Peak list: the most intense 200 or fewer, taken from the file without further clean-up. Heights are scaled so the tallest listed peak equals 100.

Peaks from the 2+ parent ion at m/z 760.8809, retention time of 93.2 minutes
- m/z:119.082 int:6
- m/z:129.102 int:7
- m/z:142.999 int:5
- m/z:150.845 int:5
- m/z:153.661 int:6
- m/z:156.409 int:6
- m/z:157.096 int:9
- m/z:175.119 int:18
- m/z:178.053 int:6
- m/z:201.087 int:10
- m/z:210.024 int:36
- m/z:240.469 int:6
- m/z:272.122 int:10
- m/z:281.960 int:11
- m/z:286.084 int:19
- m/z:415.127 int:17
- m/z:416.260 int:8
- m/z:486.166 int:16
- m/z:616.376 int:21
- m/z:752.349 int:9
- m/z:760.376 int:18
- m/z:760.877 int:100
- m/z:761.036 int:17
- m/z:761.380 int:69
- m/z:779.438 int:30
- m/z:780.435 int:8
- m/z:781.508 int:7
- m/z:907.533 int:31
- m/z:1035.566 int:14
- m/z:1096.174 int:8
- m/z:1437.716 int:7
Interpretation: C(pyrocam)AAEAQKYTVLQR (medium)
Measured neutral mass: 1519.747 Da
Ion assignments: 175.119 = y1, 201.087 = internal-AE, 272.122 = internal-AAE, 286.084 = b3, 415.127 = b4, 416.260 = y3, 486.166 = b5, 616.376 = y5, 760.877 = precursor²⁺, 761.380 = precursor²⁺ iso1, 779.438 = y6, 780.435 = y6 iso1, 907.533 = y7

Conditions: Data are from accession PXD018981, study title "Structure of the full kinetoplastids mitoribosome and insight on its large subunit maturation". Organisms in this study: Leishmania tarentolae and Trypanosoma cruzi cruzi. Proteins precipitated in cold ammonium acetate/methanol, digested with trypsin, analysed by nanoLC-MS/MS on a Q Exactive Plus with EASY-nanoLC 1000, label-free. Digested with trypsin.